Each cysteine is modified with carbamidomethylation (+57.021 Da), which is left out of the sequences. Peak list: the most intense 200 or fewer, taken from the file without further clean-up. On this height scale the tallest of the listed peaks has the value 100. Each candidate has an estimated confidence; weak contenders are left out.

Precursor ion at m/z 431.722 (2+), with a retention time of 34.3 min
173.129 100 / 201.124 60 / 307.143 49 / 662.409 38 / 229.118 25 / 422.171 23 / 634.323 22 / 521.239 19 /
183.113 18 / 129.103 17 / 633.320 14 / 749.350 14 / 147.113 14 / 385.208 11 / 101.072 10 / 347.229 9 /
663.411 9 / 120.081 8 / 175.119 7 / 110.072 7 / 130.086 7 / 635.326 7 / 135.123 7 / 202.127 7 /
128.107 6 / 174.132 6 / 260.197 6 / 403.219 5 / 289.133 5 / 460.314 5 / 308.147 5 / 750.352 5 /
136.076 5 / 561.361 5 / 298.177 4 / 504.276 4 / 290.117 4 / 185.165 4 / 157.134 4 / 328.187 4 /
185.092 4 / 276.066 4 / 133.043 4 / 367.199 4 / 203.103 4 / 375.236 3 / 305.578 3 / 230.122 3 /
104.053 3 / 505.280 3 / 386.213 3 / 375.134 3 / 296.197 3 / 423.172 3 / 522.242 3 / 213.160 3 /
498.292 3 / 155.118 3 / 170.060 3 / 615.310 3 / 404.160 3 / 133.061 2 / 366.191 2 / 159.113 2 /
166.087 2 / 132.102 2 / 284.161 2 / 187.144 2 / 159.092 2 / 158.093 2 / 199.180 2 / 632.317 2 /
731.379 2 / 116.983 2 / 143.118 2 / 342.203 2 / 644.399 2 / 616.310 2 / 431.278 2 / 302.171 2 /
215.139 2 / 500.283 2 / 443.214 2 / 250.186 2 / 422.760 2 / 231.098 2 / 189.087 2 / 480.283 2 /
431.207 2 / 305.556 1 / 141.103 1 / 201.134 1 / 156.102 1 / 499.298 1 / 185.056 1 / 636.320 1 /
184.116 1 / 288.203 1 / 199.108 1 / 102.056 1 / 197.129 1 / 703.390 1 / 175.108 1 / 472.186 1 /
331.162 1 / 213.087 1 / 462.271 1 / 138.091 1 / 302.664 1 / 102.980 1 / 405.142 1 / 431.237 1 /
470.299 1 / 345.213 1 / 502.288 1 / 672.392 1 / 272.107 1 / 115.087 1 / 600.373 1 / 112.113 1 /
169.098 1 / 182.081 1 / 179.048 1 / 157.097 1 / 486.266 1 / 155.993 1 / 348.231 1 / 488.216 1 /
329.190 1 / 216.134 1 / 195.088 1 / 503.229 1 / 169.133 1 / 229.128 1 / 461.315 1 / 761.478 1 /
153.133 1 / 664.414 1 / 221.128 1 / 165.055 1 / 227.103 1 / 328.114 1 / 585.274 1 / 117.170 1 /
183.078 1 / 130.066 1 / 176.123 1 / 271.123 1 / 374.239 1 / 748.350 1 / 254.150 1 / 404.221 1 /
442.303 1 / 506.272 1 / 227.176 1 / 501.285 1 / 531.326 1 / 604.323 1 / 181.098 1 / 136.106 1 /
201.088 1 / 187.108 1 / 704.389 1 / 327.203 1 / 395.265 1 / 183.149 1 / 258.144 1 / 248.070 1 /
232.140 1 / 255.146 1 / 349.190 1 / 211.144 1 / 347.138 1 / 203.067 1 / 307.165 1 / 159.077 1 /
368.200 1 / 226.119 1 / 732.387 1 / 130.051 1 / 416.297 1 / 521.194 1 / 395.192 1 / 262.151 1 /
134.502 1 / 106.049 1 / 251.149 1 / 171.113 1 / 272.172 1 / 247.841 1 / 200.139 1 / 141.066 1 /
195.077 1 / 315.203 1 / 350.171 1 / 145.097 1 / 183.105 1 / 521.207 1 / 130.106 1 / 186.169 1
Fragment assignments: y1-H2O at 129.103, y1-NH3 at 130.086, imm C(cam) at 133.043, y1 at 147.113, a2 at 201.124, a2 iso1 at 202.127, b2 at 229.118, b2 iso1 at 230.122, y2-H2O at 289.133, y2-NH3 at 290.117, y2 at 307.143, y2 iso1 at 308.147, int(DIV) at 328.187, int(DIV) iso1 at 329.190, b3 at 342.203, int(VDC) at 375.134, y3-H2O at 404.160, y3-NH3 at 405.142, y3 at 422.171, y3 iso1 at 423.172, int(DIVD) at 443.214, int(IVDC) at 488.216, y4-H2O at 503.229, y4 at 521.239, y4 iso1 at 522.242, y5 at 634.323, y5 iso1 at 635.326, y6 at 749.350, y6 iso1 at 750.352
Proposed peptide: LDIVDCK
Assignment confidence: 99%
Runners-up: none
Modifications: only the fixed ones; Chemical formula: C36H63N9O13S; Share of listed intensity explained: 40%; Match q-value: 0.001; Neutral mass: 861.429 Da; Cleavage: one end was not made by the enzyme; Order not shown by the fragments: none

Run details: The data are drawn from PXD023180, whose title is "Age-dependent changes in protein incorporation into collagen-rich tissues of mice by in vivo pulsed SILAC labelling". Species of origin: Mus musculus. Conditions of this sample: treatment: pulsed SILAC heavy lysine diet. For digestion, trypsin was used. Fragmentation = HCD.